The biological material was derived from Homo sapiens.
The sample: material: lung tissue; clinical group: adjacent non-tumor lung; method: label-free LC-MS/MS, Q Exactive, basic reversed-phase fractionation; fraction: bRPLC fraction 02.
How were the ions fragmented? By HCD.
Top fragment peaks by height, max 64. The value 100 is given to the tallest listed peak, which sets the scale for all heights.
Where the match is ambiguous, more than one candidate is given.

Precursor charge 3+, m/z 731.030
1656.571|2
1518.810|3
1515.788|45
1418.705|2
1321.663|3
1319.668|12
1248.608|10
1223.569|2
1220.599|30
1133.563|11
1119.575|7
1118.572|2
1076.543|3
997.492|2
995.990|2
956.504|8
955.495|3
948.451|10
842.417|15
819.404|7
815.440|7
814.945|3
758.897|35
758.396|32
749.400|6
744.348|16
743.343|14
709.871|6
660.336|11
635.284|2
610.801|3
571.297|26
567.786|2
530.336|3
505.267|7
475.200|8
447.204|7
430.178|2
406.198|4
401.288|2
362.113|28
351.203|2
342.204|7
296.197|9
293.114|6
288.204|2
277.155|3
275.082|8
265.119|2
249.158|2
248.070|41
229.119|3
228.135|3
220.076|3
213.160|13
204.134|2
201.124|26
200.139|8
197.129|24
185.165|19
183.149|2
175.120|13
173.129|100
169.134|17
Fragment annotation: 175.120 [y1 +R], 288.204 [y2 +I], 401.288 [y3 +I], 530.336 [y4 +E], 819.404 [y6 +C[+57.0215]E], 948.451 [y7 +E], 1076.543 [y8 +K], 1133.563 [y9 +G], 1220.599 [y10 +S], 610.801 [y10^2+], 1319.668 [y11 +V], 660.336 [y11^2+], 709.871 [y12^2+ +V], 1515.788 [y13 +P], 758.396 [y13^2+], 814.945 [y14^2+ +I], 995.990 [y17^2+ +SC[+57.0215]N[+0.9840]], 201.124 [b2 +TV], 749.400 [y13-H2O^2+], 430.178 [b4-H2O], 173.129 [a2], 169.134 [int. PV-CO], 197.129 [int. PV], 220.076 [int. SC[+57.0215]-CO], 229.119 [int. N[+0.9840]I], 248.070 [int. SC[+57.0215]], 296.197 [int. PVV], 475.200 [int. GKEC[+57.0215]], 758.897 [y13^2+ iso1]
Top candidate: TVSC[+57.0215]N[+0.9840]IPVVSGKEC[+57.0215]EEIIR
Reliability: very high
Modifications: carbamidomethylation on C4, deamidation on N5 and carbamidomethylation on C14
Theoretical neutral mass: 2190.0661 Da
Explained intensity: 65%
Source protein: Fibrinogen beta chain (FGB, P02675)
Residues: 228-246
Precursor neutral mass: 2190.068 Da